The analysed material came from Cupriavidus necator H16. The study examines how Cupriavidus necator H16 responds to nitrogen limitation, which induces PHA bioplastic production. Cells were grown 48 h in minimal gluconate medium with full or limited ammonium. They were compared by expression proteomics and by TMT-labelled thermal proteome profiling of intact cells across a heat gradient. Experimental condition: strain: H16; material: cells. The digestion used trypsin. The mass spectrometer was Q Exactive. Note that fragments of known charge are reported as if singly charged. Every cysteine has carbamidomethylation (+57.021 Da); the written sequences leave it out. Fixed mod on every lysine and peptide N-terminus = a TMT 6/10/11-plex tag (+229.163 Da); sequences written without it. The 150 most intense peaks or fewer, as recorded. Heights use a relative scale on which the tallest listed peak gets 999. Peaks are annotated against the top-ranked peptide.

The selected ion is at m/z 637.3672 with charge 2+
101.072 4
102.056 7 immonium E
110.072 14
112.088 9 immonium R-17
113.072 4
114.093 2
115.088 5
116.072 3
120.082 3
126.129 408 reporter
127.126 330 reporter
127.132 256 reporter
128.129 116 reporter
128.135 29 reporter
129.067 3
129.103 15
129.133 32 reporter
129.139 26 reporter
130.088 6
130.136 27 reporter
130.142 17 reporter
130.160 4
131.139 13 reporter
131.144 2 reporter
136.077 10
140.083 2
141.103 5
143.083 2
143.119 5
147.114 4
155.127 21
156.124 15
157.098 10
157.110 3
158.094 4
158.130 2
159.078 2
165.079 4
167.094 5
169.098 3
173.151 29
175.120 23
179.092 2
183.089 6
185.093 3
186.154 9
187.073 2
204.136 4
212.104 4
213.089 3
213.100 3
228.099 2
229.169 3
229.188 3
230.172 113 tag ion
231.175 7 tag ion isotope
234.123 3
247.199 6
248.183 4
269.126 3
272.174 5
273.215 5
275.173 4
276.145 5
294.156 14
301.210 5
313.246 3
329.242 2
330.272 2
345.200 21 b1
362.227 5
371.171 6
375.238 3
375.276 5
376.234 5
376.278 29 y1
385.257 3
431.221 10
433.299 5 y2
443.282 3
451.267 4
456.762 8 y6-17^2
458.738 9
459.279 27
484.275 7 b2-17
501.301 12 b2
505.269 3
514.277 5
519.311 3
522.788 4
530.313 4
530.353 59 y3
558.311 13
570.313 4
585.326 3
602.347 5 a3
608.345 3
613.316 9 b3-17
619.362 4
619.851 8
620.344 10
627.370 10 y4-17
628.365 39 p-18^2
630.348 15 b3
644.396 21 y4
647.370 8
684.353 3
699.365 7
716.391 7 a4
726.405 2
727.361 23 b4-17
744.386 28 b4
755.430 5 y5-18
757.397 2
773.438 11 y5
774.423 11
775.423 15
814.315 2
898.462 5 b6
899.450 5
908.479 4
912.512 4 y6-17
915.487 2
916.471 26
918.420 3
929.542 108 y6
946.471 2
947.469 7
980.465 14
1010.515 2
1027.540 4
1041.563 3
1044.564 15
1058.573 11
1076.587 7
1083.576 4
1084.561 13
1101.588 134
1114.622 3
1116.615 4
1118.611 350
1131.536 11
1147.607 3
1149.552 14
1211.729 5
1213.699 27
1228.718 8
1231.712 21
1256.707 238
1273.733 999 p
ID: DRENPGK [favoured]